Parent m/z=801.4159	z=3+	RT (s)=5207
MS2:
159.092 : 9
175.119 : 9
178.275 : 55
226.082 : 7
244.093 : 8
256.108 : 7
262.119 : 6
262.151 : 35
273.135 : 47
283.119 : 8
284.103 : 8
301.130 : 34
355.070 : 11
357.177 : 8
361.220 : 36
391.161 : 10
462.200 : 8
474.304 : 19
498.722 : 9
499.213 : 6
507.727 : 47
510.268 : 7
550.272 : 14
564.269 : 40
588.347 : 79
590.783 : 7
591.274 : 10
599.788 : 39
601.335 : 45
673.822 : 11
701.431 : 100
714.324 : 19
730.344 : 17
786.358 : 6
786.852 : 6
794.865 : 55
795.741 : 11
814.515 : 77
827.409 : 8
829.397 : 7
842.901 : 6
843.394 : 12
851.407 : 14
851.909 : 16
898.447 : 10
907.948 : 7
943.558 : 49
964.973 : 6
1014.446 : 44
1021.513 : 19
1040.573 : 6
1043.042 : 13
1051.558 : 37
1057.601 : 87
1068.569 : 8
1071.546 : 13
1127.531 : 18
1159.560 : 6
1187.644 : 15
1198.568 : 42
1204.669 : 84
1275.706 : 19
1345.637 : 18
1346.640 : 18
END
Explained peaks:
y1: 175.12
y2: 262.15
y3: 361.22
y4: 474.30
y5: 588.35
y6: 701.43
y7: 814.52
y8: 943.56
y9: 1057.60
y10: 1204.67
y11: 1275.71
y19++: 1051.56
b2: 301.13
b9: 1014.45
b9++: 507.73
b10: 1127.53
b10++: 564.27
b11: 1198.57
b11++: 599.79
b12: 1345.64
b13++: 730.34
b14++: 794.87
b15++: 851.41
b16++: 907.95
b17++: 964.97
b18++: 1021.51
y9-NH3: 1040.57
y10-NH3: 1187.64
y19-NH3++: 1043.04
b2-H2O: 283.12
b2-NH3: 284.10
b9-H2O++: 498.72
b9-NH3++: 499.21
b11-H2O++: 590.78
b11-NH3++: 591.27
b14-NH3++: 786.36
b15-NH3++: 842.90
a2: 273.14
precursor-NH3+++: 795.74
internal NE-H2O: 226.08
internal NE: 244.09
internal FN: 262.12
internal NEL: 357.18
internal FNE: 391.16
internal AFNE: 462.20
Imm-W: 159.09
b15++ iso1: 851.91
b12 iso1: 1346.64
Peptide: NWTVTHAGM(ox)IAFNELLNLVSR (very strong, 98%)
Mass error: +1.9 ppm
Matched intensity: 84%
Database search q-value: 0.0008
Organism: Saccharomyces cerevisiae

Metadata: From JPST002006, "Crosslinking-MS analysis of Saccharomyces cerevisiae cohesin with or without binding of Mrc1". Species: Saccharomyces cerevisiae. Crosslinking mass spectrometry of purified Saccharomyces cerevisiae cohesin mixed with the replication fork factors Tof1-Csm3 and Chl1, with or without Mrc1, was used to map direct protein contacts between replisome components and cohesin. Crosslinked peptides were enriched by size exclusion chromatography fractionation before LC-MS. Conditions of this sample: material: purified proteins (cohesin, Tof1-Csm3, Chl1); treatment: with Mrc1; extract: size exclusion chromatography crosslink enrichment; fraction: SEC fraction 7. The peptides come from proteins digested with trypsin. Acquisition instrument: Orbitrap Fusion Lumos.